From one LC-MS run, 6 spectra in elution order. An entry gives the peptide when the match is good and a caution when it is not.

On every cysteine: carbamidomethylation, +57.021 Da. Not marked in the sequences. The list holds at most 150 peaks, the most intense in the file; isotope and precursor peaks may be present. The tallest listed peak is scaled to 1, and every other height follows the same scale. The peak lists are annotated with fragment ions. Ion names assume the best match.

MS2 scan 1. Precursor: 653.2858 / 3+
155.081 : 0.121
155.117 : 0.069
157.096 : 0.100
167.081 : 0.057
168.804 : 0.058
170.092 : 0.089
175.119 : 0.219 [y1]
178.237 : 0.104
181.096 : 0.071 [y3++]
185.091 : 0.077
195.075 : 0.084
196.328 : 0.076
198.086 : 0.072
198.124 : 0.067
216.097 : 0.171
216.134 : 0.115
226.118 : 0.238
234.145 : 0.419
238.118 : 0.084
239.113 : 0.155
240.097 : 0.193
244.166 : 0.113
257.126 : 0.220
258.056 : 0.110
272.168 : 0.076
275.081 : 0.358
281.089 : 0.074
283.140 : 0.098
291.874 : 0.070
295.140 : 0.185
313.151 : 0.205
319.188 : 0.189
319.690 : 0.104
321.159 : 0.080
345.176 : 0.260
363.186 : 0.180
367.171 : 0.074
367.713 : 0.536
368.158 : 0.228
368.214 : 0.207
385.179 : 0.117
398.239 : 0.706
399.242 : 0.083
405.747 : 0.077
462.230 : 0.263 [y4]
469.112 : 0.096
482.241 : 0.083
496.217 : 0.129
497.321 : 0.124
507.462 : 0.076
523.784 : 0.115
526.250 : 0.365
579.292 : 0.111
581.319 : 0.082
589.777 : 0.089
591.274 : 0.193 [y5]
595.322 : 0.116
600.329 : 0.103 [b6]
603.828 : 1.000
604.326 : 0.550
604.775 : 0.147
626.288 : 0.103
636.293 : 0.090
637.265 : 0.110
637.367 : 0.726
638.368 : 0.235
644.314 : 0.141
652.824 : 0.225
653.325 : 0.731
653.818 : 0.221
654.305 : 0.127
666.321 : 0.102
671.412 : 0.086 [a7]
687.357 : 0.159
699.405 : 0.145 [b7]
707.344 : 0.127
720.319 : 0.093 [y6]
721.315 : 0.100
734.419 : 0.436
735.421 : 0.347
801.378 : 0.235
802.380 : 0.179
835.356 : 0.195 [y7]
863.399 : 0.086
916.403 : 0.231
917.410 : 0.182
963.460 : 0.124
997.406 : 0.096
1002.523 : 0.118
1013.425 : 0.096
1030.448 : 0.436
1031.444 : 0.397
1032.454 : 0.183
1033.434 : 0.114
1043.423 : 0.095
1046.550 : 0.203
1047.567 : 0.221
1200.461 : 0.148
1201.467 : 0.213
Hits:
  KIVDSGVQT[+79.9663]DDEETADR - probable
Modified residues: phosphorylation on T9 | Precursor error: +2.1 ppm | Protein match: Protein piccolo (Pclo, Q9QYX7) | Species: Mus musculus

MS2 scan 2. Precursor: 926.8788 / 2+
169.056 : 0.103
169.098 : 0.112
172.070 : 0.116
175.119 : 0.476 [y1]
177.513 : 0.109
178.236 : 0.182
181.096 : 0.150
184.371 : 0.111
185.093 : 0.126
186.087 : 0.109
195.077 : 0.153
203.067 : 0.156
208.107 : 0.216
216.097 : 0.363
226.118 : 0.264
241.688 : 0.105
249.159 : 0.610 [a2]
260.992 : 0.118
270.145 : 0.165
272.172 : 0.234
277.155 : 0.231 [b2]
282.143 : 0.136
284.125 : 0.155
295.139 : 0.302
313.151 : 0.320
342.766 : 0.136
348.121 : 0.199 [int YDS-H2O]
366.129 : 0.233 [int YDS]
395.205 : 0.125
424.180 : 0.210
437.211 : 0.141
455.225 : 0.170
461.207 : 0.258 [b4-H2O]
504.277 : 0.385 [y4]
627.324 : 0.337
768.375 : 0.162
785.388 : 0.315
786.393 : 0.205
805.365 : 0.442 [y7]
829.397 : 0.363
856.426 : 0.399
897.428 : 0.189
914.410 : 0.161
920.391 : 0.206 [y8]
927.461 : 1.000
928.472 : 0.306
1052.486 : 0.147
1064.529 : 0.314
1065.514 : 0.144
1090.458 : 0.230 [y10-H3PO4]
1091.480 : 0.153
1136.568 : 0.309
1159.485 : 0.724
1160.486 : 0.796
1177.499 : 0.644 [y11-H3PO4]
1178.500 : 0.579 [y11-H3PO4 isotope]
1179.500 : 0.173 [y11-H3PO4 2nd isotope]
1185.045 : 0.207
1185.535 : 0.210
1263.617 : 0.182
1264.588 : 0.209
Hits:
  LYDSVSS[+79.9663]TDGEDSLER - possible
  LYDSVSST[+79.9663]DGEDSLER - unlikely
  LYDSVS[+79.9663]STDGEDSLER - unlikely
Protein match: Neurabin-1 (Ppp1r9a, H3BJD6) | Species: Mus musculus

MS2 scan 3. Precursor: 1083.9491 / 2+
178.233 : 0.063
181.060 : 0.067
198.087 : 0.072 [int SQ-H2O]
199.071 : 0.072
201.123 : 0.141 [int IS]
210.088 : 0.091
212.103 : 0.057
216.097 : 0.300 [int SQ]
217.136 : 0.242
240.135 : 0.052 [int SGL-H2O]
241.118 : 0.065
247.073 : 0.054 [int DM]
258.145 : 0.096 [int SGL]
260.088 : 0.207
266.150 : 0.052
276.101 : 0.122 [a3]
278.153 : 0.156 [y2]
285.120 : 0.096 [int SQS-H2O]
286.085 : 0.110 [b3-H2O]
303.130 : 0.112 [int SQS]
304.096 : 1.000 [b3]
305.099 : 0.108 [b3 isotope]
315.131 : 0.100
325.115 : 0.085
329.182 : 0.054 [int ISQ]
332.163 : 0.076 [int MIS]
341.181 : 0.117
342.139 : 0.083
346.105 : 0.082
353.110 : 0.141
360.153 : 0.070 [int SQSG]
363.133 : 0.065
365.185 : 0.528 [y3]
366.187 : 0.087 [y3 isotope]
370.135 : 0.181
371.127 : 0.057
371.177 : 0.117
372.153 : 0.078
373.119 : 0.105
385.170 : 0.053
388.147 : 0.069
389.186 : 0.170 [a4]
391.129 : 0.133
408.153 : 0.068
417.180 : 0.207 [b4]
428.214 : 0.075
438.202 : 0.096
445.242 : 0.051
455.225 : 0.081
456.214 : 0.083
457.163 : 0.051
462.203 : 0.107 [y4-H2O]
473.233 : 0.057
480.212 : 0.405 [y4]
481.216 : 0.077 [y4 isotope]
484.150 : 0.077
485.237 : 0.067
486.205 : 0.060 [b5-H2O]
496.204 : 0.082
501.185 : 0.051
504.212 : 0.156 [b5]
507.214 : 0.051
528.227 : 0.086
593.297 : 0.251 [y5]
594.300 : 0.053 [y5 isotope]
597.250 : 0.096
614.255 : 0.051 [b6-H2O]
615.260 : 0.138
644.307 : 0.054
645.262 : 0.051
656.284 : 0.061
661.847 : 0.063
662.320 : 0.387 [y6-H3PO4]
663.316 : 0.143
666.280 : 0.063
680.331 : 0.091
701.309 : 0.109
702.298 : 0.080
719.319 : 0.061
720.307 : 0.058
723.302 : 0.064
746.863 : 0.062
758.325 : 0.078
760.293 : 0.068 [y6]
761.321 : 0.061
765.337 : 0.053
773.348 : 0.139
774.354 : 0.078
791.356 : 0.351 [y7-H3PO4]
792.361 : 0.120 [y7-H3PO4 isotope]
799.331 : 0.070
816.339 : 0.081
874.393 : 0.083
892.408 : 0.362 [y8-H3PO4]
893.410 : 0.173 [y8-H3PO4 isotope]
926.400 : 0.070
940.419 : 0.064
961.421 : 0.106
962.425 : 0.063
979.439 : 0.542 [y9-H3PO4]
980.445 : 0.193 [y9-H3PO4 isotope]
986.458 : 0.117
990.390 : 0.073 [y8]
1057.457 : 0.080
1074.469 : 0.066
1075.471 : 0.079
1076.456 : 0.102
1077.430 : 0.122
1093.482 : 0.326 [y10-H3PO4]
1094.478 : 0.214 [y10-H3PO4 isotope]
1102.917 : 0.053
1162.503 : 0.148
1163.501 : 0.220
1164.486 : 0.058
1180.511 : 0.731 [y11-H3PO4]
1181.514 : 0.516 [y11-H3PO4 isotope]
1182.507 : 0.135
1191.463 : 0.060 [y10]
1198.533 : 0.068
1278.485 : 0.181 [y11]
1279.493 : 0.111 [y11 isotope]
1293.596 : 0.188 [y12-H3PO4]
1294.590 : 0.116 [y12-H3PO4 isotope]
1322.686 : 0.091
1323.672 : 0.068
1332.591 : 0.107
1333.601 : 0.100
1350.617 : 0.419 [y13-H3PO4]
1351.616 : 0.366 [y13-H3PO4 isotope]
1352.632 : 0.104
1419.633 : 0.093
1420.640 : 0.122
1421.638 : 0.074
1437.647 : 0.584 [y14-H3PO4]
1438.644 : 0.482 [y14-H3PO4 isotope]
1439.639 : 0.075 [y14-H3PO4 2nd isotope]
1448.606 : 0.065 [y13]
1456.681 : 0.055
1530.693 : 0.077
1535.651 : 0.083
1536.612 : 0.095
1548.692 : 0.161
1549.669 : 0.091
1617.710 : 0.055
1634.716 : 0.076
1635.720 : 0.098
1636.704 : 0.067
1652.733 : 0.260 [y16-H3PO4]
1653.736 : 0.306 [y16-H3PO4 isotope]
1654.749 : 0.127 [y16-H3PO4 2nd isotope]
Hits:
  GDMISQSGLSNSTES[+79.9663]LDSMK - confident
Modified residues: phosphorylation on S15 | Precursor error: -1.0 ppm | Protein match: Disks large-associated protein 1 (Dlgap1, Q9D415) | Species: Mus musculus

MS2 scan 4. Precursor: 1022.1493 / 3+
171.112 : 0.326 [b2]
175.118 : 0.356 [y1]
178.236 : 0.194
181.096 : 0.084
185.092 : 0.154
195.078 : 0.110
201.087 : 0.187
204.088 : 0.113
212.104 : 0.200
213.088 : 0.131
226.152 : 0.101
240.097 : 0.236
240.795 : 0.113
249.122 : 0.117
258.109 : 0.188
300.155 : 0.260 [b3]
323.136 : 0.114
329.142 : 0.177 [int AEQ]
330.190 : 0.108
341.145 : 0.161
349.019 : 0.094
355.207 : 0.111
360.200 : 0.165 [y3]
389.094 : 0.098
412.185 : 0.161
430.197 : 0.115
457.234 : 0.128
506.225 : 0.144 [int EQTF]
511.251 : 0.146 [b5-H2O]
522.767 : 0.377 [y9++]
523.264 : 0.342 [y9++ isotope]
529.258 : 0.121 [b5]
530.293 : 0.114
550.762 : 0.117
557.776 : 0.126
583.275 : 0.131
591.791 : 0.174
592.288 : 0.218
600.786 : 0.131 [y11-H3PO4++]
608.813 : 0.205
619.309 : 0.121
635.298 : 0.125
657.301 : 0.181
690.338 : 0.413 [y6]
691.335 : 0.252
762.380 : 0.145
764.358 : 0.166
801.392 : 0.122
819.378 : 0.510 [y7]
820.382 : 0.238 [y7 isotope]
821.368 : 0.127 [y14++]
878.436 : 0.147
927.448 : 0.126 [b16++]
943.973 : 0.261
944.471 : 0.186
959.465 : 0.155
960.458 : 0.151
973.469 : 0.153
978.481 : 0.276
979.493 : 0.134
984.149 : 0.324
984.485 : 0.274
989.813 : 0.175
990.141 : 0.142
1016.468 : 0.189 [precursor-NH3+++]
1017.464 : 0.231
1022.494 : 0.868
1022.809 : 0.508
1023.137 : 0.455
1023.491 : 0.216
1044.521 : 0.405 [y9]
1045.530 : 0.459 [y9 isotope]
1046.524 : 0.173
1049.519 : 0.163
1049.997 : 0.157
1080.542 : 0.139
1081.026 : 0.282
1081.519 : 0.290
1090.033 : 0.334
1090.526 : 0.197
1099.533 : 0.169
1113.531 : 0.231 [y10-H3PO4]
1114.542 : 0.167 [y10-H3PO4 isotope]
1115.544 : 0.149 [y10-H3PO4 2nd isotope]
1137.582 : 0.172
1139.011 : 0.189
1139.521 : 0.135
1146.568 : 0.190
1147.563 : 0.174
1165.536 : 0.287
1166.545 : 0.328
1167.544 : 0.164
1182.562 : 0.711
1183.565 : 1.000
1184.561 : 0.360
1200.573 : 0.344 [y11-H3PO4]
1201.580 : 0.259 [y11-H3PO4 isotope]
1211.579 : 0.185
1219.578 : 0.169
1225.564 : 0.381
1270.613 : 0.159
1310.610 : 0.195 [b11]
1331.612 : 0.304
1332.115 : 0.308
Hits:
  VAEQTFIKDDYLETLSS[+79.9663]PKECGLGQR - probable
  VAEQTFIKDDYLETLS[+79.9663]SPKECGLGQR - unlikely
Modified residues: phosphorylation on S17 | Precursor error: +0.0 ppm | Protein match: SH3-containing GRB2-like protein 3-interacting protein 1 (Sgip1, Q8VD37) | Species: Mus musculus

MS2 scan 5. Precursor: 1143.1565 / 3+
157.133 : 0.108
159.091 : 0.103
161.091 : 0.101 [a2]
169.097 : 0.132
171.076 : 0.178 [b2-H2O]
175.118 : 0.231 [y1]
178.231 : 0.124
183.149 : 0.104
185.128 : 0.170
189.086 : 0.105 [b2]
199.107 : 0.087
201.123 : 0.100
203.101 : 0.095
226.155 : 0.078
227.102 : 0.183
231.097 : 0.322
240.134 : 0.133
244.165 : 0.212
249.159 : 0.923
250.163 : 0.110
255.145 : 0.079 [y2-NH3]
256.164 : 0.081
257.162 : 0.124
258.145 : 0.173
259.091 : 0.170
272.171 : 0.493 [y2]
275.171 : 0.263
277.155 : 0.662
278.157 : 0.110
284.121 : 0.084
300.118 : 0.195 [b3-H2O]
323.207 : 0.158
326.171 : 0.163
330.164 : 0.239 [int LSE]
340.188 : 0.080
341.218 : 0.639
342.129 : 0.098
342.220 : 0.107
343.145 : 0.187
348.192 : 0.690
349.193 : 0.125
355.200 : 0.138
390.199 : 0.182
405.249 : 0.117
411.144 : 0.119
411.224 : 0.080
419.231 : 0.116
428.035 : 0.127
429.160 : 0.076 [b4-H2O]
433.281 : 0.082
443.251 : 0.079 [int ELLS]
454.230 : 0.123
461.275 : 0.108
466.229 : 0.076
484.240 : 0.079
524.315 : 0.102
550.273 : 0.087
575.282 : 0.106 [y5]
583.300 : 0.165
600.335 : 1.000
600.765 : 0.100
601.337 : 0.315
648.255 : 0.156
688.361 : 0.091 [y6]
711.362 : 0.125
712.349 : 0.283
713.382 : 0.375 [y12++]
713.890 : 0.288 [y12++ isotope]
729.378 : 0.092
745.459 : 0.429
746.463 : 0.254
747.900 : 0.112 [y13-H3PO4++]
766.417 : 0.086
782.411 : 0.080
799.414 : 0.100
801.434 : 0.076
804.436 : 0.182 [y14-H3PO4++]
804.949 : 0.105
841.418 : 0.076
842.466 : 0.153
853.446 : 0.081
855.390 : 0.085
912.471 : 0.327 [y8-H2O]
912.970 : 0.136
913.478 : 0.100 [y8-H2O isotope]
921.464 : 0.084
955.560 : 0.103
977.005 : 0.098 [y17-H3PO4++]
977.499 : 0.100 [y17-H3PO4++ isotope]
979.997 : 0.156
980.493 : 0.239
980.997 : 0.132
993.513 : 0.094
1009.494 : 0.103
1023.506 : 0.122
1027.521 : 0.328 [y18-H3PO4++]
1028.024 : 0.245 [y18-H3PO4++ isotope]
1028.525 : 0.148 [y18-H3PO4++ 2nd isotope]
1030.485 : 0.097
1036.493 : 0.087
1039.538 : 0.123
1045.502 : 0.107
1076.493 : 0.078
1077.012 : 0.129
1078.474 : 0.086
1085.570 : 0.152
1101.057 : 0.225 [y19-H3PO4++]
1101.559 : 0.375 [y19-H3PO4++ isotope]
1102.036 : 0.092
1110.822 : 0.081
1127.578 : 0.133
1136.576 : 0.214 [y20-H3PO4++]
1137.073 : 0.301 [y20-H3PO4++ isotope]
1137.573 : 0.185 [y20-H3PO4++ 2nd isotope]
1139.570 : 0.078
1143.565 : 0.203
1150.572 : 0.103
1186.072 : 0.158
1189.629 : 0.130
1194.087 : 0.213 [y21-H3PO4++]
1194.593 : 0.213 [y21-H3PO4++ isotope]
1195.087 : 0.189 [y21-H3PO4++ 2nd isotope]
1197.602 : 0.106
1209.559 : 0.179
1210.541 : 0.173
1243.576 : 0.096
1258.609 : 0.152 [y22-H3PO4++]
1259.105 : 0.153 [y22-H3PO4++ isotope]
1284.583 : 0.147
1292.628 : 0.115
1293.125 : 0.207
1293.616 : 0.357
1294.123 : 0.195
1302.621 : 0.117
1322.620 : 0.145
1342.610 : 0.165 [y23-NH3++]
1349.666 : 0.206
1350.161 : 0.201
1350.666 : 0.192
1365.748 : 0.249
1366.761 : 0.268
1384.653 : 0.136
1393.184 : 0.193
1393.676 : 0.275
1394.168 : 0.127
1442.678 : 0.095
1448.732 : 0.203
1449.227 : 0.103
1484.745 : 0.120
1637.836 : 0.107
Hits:
  STEES[+79.9663]LSEDAFTESELS[+79.9663]PIREELLSSEPR - possible
  STEESLS[+79.9663]EDAFTESELS[+79.9663]PIREELLSSEPR - unlikely
  S[+79.9663]TEESLSEDAFTESELS[+79.9663]PIREELLSSEPR - unlikely
Protein match: Oxidation resistance protein 1 (Oxr1, Q4KMM3) | Species: Mus musculus
Probably mixed in: YIAIASTTVETAEPEKEVEPALELLEPIDQK (3+), giving 275.171: y2, 277.155: b2, 348.192: b3, 390.199: y3, 461.275: b4, 600.335: y5, 729.378: y6, 842.466: y7, 1350.666: b13

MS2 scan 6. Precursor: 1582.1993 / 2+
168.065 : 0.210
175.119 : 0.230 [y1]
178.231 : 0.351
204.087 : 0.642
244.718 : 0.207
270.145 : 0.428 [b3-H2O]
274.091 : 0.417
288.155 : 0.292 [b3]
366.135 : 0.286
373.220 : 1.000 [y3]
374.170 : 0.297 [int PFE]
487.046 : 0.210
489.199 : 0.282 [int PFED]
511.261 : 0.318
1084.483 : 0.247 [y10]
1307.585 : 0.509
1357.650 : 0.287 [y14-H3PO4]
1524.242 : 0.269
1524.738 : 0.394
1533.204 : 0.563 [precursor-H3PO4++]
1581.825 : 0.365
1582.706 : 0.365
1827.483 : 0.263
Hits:
  SSLFPFEDAFLDDSHGDQALSSGLSS[+79.9663]PTR - possible
  SSLFPFEDAFLDDSHGDQALS[+79.9663]SGLSSPTR - unlikely
  SSLFPFEDAFLDDSHGDQALSS[+79.9663]GLSSPTR - unlikely

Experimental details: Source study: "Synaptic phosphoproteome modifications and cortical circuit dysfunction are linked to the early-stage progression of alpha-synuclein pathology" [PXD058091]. Organism of origin: Mus musculus. Cortex homogenized in ammonium bicarbonate with inhibitors, acetone precipitated, reduced/alkylated (iodoethanol), barocycler trypsin digestion, C18 desalting, PolyMAC phosphopeptide enrichment; nanoLC C18 160-min gradient, Orbitrap Fusion Lumos DDA HCD. The sample: strain: C57; material: sensorimotor cortex homogenate; treatment: alpha-synuclein preformed fibrils; time: 3 months post-injection; extract: phosphopeptide enrichment (PolyMAC). Enzyme used for proteolysis: trypsin. Which instrument and fragmentation? Orbitrap Fusion Lumos and HCD.